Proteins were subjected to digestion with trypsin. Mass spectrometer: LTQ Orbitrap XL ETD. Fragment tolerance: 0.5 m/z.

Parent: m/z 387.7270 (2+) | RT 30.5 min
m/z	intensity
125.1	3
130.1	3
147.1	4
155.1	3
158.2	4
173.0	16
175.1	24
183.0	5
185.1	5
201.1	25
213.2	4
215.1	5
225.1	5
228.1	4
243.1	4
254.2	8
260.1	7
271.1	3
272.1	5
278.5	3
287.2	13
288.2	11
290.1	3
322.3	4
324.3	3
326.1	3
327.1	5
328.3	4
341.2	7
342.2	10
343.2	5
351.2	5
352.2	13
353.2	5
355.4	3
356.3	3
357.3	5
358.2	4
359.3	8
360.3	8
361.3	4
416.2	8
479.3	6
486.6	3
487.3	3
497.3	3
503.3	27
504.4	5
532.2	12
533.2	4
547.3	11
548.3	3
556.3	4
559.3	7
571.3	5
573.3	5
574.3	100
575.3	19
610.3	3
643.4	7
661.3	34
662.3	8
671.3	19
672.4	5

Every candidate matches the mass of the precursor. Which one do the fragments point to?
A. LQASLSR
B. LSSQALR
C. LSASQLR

C = LSASQLR. Match counts for b and y ions: 3 for A, 9 for B and 11 for C.

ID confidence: 99%
Identified fragments: 173.0 (a2), 175.1 (y1), 183.0 (b2-H2O), 201.1 (b2), 254.2 (b3-H2O), 272.1 (b3), 288.2 (y2), 341.2 (b4-H2O), 359.3 (b4), 416.2 (y3), 487.3 (b5), 503.3 (y4), 504.4 (y4 isotope), 556.3 (y5-H2O), 574.3 (y5), 575.3 (y5 isotope), 643.4 (y6-H2O), 661.3 (y6), 662.3 (y6 isotope)